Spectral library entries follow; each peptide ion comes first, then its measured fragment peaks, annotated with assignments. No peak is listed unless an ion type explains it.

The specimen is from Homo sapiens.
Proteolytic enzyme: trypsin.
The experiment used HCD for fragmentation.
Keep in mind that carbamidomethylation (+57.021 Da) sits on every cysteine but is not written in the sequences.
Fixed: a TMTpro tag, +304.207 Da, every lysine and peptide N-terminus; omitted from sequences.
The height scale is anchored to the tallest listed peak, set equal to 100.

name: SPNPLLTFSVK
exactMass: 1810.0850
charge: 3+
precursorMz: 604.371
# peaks
120.081 Th / 54 [imm(F)]
183.149 Th / 33 [int(PL-CO)]
197.128 Th / 4 [int(LT-H2O)]
211.144 Th / 14 [int(PL)]
212.103 Th / 17 [int(PN)]
215.139 Th / 7 [int(LT)]
221.128 Th / 19 [int(TF-CO)]
235.107 Th / 5 [int(FS)]
249.123 Th / 5 [int(TF)]
305.215 Th / 12 [tag ion]
324.228 Th / 5 [int(PLL)]
392.248 Th / 51 [b1]
451.322 Th / 100 [y1]
550.390 Th / 46 [y2]
575.348 Th / 12 [a3]
637.422 Th / 81 [y3]
700.399 Th / 7 [b4]
784.490 Th / 31 [y4]
813.481 Th / 40 [b5]
885.537 Th / 25 [y5]
926.564 Th / 8 [b6]
980.611 Th / 4 [y6-H2O]
998.622 Th / 11 [y6]
1009.601 Th / 8 [b7-H2O]
Reliability: 0.99

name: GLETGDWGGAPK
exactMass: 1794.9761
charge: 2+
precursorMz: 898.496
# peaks
159.092 Th / 10 [imm(W)]
305.215 Th / 25 [tag ion]
362.237 Th / 12 [b1]
447.326 Th / 8 [a2]
451.320 Th / 31 [y1]
475.321 Th / 13 [b2]
548.374 Th / 100 [y2]
604.365 Th / 12 [b3]
619.414 Th / 11 [y3]
733.455 Th / 24 [y5]
877.454 Th / 34 [b6]
919.530 Th / 12 [y6]
1248.621 Th / 10 [b10]
Reliability: 0.99